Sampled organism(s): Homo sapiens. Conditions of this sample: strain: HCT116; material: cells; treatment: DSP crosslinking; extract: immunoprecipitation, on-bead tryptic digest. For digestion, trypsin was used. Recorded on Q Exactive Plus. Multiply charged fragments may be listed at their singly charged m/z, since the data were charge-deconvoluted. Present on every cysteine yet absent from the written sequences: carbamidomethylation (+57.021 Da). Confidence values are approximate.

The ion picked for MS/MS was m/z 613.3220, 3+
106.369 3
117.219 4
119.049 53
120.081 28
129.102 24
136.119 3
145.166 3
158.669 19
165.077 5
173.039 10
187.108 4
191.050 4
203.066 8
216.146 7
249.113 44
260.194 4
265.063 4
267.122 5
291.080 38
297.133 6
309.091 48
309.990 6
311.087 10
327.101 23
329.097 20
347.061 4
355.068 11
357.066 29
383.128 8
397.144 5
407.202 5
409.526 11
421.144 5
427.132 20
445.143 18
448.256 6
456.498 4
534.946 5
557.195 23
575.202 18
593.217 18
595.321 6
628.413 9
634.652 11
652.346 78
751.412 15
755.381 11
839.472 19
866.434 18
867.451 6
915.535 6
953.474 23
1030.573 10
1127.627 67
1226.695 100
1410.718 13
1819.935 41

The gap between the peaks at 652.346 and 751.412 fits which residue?
The peaks are 99.066 apart, matching valine (V) with residue mass 99.068.

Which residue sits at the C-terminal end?
K, lysine.

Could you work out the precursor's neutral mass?
Multiplying (m/z − 1.00728) by 3 gives a neutral mass of 1836.944 Da.

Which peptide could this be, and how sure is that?
QWLKESISDVGFGMLK (confidence 0.99)

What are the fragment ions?
m/z 120.081: imm. F
m/z 129.102: y1-H2O
m/z 260.194: y2
m/z 297.133: b2-H2O
m/z 448.256: y4
m/z 595.321: y5
m/z 652.346: y6
m/z 751.412: y7
m/z 866.434: y8
m/z 953.474: y9
m/z 1410.718: y13

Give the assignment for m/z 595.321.
m/z 595.321 is due to y5, that is, the last 5 residues (FGMLK), charge 1+.

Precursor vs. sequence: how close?
With a calculated m/z of 613.3221, the error comes to -0.1 ppm.

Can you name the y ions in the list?
y2, y4, y5, y6, y7, y8, y9 and y13.

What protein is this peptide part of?
Alkyldihydroxyacetonephosphate synthase, peroxisomal (AGPS, O00116), residues 625 to 640.